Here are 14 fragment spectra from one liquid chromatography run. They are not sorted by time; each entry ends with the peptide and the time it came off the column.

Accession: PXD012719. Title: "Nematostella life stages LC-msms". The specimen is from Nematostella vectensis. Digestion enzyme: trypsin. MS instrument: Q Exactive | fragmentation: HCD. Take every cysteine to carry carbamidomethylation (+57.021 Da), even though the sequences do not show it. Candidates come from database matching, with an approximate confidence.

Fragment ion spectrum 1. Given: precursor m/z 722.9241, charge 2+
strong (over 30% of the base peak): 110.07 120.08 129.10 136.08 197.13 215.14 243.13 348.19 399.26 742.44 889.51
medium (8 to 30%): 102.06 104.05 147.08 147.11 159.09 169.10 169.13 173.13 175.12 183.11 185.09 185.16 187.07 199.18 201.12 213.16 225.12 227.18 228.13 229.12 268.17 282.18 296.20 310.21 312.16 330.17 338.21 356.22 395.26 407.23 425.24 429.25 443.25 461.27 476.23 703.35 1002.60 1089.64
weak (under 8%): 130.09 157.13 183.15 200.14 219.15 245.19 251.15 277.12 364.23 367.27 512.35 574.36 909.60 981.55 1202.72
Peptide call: ELISLFPALINSK
Estimated probability: 99%
Fragment ions: 102.06 a1, 120.08 immonium F, 129.10 y1-H2O, 130.09 y1-NH3, 147.11 y1, 169.10 int(PA), 173.13 int(IS-CO), 183.11 int(IS-H2O), 199.18 int(LI-CO), 200.14 int(IN-CO), 201.12 int(IS), 215.14 a2, 225.12 b2-H2O, 227.18 int(LI), 228.13 int(IN), 243.13 b2, 282.18 int(PAL), 338.21 b3-H2O, 348.19 y3, 356.22 b3, 395.26 int(PALI), 425.24 b4-H2O, 429.25 int(LFPA), 443.25 b4, 461.27 y4, 574.36 y5, 742.44 y7, 889.51 y8, 1002.60 y9, 1089.64 y10, 1202.72 y11
tR = 128.7 min

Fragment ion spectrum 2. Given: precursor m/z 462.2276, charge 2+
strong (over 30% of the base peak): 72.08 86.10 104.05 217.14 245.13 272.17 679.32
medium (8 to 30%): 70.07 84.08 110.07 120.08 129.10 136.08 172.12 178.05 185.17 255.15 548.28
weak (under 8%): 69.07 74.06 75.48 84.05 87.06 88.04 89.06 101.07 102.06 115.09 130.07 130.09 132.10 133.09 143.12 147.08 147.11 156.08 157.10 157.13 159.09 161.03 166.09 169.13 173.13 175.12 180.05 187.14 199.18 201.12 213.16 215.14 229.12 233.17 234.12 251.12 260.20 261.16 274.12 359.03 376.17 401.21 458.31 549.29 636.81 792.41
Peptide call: MLMFEPR
Estimated probability: 99%
Fragment ions: 70.07 immonium P, 84.05 immonium E-H2O, 86.10 immonium L/I, 102.06 immonium E, 104.05 immonium M, 120.08 immonium F, 175.12 y1, 217.14 a2, 245.13 b2, 255.15 y2-NH3, 272.17 y2, 376.17 b3, 401.21 y3, 548.28 y4, 679.32 y5, 792.41 y6
tR = 78.0 min

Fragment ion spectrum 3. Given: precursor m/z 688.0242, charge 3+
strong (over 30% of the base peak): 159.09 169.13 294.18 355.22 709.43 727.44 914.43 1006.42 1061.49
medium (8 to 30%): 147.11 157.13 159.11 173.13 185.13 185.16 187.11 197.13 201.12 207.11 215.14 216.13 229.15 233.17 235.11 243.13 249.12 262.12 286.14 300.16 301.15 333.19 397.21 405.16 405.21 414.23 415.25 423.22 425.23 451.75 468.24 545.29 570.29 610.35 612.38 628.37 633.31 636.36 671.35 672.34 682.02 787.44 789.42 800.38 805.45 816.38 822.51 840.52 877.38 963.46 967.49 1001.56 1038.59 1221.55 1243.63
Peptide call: IFKESLSPVFNETFEFK
Estimated probability: 99%
Fragment ions: 147.11 y1, 233.17 a2, 294.18 y2, 405.21 y3-H2O, 423.22 y3, 451.75 b8²⁺, 570.29 y4, 671.35 y5, 682.02 precursor-H2O³⁺, 787.44 b7-H2O, 800.38 y6, 805.45 b7, 914.43 y7, 1001.56 b9, 1061.49 y8
tR = 106.9 min

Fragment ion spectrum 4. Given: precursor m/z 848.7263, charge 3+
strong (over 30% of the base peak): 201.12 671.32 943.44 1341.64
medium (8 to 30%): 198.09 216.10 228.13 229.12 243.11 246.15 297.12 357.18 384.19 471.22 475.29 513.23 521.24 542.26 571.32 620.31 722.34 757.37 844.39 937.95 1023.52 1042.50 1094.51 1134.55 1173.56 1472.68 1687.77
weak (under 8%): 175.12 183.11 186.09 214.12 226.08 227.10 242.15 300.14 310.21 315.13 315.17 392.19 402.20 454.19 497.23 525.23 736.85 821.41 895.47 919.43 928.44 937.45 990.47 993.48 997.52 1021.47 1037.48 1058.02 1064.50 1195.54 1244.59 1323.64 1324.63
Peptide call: DLQNAESVNTMPAMVWHVENMK
Estimated probability: 99%
Fragment ions: 186.09 int(NA), 198.09 int(NT-H2O), 201.12 a2, 214.12 int(VN), 216.10 int(NT), 229.12 b2, 242.15 int(LQ), 243.11 int(QN), 297.12 int(NAE-H2O), 300.14 int(MPA), 315.13 int(NAE), 315.17 int(VNT), 357.18 b3, 392.19 y3, 402.20 int(SVNT), 454.19 b4-NH3, 471.22 b4, 521.24 y4, 525.23 b5-NH3, 542.26 b5, 620.31 y5, 671.32 y11²⁺, 722.34 int(PAMVWH), 736.85 y12²⁺, 757.37 y6, 844.39 y14²⁺, 928.44 y16-H2O²⁺, 943.44 y7, 1037.48 y18²⁺, 1042.50 y8, 1094.51 y19²⁺, 1173.56 y9, 1244.59 y10, 1323.64 y11-H2O, 1324.63 y11-NH3, 1341.64 y11, 1472.68 y12, 1687.77 y14
tR = 109.3 min

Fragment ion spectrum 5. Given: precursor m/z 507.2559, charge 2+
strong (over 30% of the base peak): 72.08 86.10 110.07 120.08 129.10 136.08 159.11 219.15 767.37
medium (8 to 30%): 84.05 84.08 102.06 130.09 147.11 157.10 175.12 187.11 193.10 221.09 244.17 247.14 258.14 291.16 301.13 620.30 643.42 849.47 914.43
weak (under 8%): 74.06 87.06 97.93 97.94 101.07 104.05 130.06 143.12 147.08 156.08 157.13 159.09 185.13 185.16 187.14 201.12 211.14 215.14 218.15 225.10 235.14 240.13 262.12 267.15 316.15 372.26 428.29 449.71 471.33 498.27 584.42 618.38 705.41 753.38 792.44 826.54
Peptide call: VFFNSQSGK
Estimated probability: 99%
Fragment ions: 72.08 immonium V, 84.05 immonium Q-NH3, 84.08 immonium K-NH3, 87.06 immonium N, 101.07 immonium Q, 120.08 immonium F, 129.10 y1-H2O, 130.09 y1-NH3, 147.11 y1, 187.11 y2-NH3, 219.15 a2, 247.14 b2, 262.12 int(FN), 291.16 y3, 620.30 y6, 767.37 y7, 914.43 y8
tR = 53.2 min

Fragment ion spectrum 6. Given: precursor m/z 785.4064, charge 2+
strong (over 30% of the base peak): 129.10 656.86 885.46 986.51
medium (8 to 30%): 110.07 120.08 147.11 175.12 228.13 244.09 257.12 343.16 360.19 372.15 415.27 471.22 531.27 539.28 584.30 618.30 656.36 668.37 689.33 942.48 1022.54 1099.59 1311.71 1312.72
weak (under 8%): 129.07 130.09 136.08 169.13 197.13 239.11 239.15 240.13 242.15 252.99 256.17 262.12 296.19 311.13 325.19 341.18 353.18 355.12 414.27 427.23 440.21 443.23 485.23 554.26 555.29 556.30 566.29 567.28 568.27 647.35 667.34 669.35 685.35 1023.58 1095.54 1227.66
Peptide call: VDQQITPVASPVCR
Estimated probability: 99%
Fragment ions: 169.13 int(PV-CO), 175.12 y1, 197.13 int(PV), 242.15 int(QI), 244.09 int(DQ), 257.12 int(QQ), 343.16 b3, 372.15 int(DQQ), 443.23 y8²⁺, 471.22 b4, 485.23 int(DQQI), 531.27 y4, 566.29 b5-H2O, 567.28 b5-NH3, 584.30 b5, 618.30 y5, 667.34 b6-H2O, 669.35 y12-H2O²⁺, 685.35 b6, 689.33 y6, 885.46 y8, 986.51 y9, 1099.59 y10, 1227.66 y11
tR = 65.1 min

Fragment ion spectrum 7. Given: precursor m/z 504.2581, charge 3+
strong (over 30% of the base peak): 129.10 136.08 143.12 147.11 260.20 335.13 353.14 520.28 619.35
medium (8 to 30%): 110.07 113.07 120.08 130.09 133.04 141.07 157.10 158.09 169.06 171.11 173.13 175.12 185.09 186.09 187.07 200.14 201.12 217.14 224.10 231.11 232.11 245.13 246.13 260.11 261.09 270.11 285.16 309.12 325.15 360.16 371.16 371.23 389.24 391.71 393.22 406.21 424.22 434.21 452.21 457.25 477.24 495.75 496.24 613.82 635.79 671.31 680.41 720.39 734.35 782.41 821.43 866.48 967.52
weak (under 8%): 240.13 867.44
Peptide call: NAVCVTADYTLRK
Estimated probability: 90%
Fragment ions: 129.10 y1-H2O, 130.09 y1-NH3, 133.04 immonium C(cam), 136.08 immonium Y, 147.11 y1, 158.09 a2, 169.06 b2-NH3, 186.09 b2, 200.14 y3-NH3²⁺, 285.16 b3, 613.82 y10²⁺, 680.41 y5, 866.48 y7, 967.52 y8
tR = 57.0 min

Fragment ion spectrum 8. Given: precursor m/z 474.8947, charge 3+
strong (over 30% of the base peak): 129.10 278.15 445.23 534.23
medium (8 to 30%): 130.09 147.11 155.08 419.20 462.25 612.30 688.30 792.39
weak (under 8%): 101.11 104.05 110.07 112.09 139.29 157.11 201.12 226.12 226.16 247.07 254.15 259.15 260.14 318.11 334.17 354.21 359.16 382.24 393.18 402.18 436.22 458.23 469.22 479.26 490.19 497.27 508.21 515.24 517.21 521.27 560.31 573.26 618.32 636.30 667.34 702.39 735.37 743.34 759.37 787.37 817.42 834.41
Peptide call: RFDDPGVKDDMK
Estimated probability: 99%
Fragment ions: 101.11 immonium K, 104.05 immonium M, 112.09 immonium R-NH3, 129.10 y1-H2O, 130.09 y1-NH3, 147.11 y1, 155.08 int(PG), 247.07 int(DM), 254.15 int(PGV), 260.14 y2-H2O, 278.15 y2, 359.16 int(KDD), 382.24 int(PGVK), 393.18 y3, 402.18 b3-NH3, 419.20 b3, 436.22 y8-H2O²⁺, 445.23 y8²⁺, 458.23 int(VKDD), 469.22 precursor-NH3³⁺, 490.19 y4-H2O, 497.27 int(PGVKD), 508.21 y4, 517.21 b4-NH3, 534.23 b4, 573.26 b10²⁺, 612.30 int(PGVKDD), 636.30 y5, 688.30 b6, 735.37 y6, 787.37 b7, 792.39 y7
tR = 49.1 min

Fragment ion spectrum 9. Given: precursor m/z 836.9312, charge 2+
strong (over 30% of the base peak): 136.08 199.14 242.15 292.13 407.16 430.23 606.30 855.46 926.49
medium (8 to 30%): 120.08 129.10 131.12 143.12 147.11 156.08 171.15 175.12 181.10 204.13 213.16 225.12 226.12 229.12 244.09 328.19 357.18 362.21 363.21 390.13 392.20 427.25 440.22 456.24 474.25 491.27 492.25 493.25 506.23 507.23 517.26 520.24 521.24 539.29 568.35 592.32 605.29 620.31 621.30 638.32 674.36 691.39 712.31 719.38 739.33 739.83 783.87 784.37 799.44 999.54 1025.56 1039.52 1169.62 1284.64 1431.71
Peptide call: LQFDGSVAPQLSPEGK
Estimated probability: 99%
Fragment ions: 120.08 immonium F, 129.10 y1-H2O, 147.11 y1, 204.13 y2, 225.12 b2-NH3, 242.15 b2, 407.16 int(FDGS), 430.23 y4, 517.26 y5, 855.46 y8, 926.49 y9, 1025.56 y10, 1169.62 y12, 1284.64 y13, 1431.71 y14
tR = 85.8 min

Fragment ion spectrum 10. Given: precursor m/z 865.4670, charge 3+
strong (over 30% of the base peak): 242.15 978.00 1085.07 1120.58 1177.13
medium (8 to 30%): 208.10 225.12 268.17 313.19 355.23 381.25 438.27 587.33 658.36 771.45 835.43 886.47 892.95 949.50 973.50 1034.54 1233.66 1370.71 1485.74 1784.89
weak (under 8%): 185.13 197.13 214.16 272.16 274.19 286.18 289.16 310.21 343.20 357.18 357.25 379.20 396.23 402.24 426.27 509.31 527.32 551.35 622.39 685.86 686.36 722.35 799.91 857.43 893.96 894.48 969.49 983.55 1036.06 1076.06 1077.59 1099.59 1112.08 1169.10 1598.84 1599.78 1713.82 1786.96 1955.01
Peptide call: LQLATIGIADIDHLFSDLANALNR
Estimated probability: 99%
Fragment ions: 185.13 int(LA), 214.16 a2, 225.12 b2-NH3, 242.15 b2, 268.17 int(LAT-H2O), 272.16 int(TIG), 286.18 int(LAT), 289.16 y2, 313.19 int(QLA), 343.20 int(ATIG), 355.23 b3, 357.18 int(GIAD), 402.24 y3, 426.27 b4, 509.31 b5-H2O, 527.32 b5, 587.33 y5, 622.39 b6-H2O, 658.36 y6, 685.86 y12²⁺, 771.45 y7, 799.91 y14²⁺, 857.43 y15²⁺, 886.47 y8, 892.95 y16²⁺, 949.50 y17²⁺, 969.49 y18-NH3²⁺, 973.50 y9, 978.00 y18²⁺, 1034.54 y19²⁺, 1076.06 y20-H2O²⁺, 1085.07 y20²⁺, 1112.08 y21-NH3²⁺, 1120.58 y10, 1177.13 y22²⁺, 1233.66 y11, 1370.71 y12, 1485.74 y13, 1598.84 y14, 1784.89 y16, 1955.01 y18
tR = 171.5 min

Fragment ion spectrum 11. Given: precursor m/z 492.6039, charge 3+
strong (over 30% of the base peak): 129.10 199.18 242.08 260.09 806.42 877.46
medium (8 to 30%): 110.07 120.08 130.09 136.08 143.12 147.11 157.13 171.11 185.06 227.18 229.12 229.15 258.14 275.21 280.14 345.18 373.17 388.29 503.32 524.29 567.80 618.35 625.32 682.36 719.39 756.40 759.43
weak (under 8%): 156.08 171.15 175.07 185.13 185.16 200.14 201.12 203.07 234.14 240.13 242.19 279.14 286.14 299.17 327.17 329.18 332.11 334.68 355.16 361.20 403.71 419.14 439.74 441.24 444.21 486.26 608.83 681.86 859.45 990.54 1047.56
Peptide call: LLDSGLASTDDIKK
Estimated probability: 99%
Fragment ions: 129.10 y1-H2O, 130.09 y1-NH3, 143.12 int(GL-CO), 147.11 y1, 157.13 int(LA-CO), 171.11 int(GL), 175.07 int(DS-CO), 185.06 int(DS-H2O), 185.13 int(LA), 199.18 a2, 201.12 int(LD-CO), 203.07 int(DS), 227.18 b2, 229.12 int(LD), 240.13 int(SGL-H2O), 242.08 int(DSG-H2O), 242.19 int(IK), 258.14 int(SGL), 260.09 int(DSG), 275.21 y2, 329.18 int(SGLA), 332.11 int(TDD), 373.17 int(LDSG), 388.29 y3, 403.71 y7²⁺, 419.14 int(STDD), 486.26 b5, 503.32 y4, 524.29 y10²⁺, 567.80 y11²⁺, 618.35 y5, 625.32 y12²⁺, 681.86 y13²⁺, 719.39 y6, 806.42 y7, 859.45 y8-H2O, 877.46 y8, 990.54 y9, 1047.56 y10
tR = 61.7 min

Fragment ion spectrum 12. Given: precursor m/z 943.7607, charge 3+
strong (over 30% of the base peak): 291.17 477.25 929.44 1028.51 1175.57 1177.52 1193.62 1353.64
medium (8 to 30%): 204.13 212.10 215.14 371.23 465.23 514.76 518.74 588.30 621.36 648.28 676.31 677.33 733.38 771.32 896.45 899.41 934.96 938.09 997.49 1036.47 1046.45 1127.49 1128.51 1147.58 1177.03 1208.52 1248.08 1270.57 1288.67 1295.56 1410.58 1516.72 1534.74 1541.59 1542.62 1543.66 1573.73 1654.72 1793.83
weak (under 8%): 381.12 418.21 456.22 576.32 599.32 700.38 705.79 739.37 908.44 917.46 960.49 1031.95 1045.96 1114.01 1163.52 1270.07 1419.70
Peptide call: RSQLNTNDVFIMDSGDHCYVWSGK
Estimated probability: 99%
Fragment ions: 204.13 y2, 291.17 y3, 456.22 b8-H2O²⁺, 465.23 b8²⁺, 477.25 y4, 514.76 b9²⁺, 518.74 y8²⁺, 576.32 y5, 588.30 b10²⁺, 599.32 b5, 648.28 y11²⁺, 700.38 b6, 705.79 y12²⁺, 739.37 y6, 771.32 y13²⁺, 899.41 y7, 929.44 b8, 938.09 precursor-NH3³⁺, 1028.51 b9, 1036.47 y8, 1045.96 b18²⁺, 1127.49 b19²⁺, 1175.57 b10, 1177.03 b20²⁺, 1208.52 y10, 1270.07 b21²⁺, 1270.57 b21²⁺+i, 1288.67 b11, 1295.56 y11, 1410.58 y12, 1419.70 b12, 1516.72 b13-H2O, 1534.74 b13, 1541.59 y13, 1654.72 y14, 1793.83 b16
tR = 90.0 min

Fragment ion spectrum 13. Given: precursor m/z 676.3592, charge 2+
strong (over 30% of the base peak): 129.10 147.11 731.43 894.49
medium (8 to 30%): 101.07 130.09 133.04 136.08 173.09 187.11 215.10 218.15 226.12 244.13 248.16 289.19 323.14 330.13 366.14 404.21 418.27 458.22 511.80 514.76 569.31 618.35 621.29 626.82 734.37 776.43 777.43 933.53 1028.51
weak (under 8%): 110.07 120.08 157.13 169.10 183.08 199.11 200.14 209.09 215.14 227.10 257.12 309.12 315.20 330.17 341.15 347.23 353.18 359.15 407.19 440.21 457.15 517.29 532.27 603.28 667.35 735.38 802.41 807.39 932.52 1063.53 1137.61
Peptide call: VDDKYITIDAAK
Estimated probability: 99%
Fragment ions: 129.10 y1-H2O, 130.09 y1-NH3, 136.08 immonium Y, 147.11 y1, 187.11 a2, 200.14 y2-H2O, 215.10 b2, 215.14 int(IT), 218.15 y2, 244.13 int(DK), 289.19 y3, 330.13 b3, 330.17 int(TID), 359.15 int(DDK), 404.21 y4, 407.19 int(DKY), 440.21 b4-H2O, 458.22 b4, 511.80 y9²⁺, 532.27 b9²⁺, 569.31 y10²⁺, 603.28 b5-H2O, 618.35 y6, 621.29 b5, 626.82 y11²⁺, 667.35 precursor-H2O²⁺, 731.43 y7, 734.37 b6, 894.49 y8, 1063.53 b9, 1137.61 y10
tR = 59.5 min

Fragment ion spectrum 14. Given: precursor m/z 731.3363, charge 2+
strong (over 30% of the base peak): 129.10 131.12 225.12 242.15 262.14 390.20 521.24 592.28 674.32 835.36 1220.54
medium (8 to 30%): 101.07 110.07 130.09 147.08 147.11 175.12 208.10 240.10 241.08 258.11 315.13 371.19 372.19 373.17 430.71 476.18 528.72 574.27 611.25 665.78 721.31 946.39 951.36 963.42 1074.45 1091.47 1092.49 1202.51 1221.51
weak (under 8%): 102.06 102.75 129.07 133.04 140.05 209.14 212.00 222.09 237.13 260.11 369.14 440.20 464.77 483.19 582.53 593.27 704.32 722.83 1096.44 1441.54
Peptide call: LQEQQNEAMQDK
Estimated probability: 99%
Fragment ions: 101.07 immonium Q, 102.06 immonium E, 129.10 y1-H2O, 130.09 y1-NH3, 147.11 y1, 225.12 b2-NH3, 240.10 int(QE-H2O), 242.15 b2, 258.11 int(QE), 260.11 int(MQ), 262.14 y2, 315.13 int(NEA), 371.19 b3, 372.19 y3-H2O, 373.17 y3-NH3, 390.20 y3, 521.24 y4, 574.27 y5-H2O, 592.28 y5, 665.78 y11-H2O²⁺, 721.31 y6, 722.83 precursor-NH3²⁺, 835.36 y7, 946.39 y8-NH3, 963.42 y8, 1074.45 y9-NH3, 1091.47 y9, 1202.51 y10-H2O, 1220.54 y10
tR = 47.4 min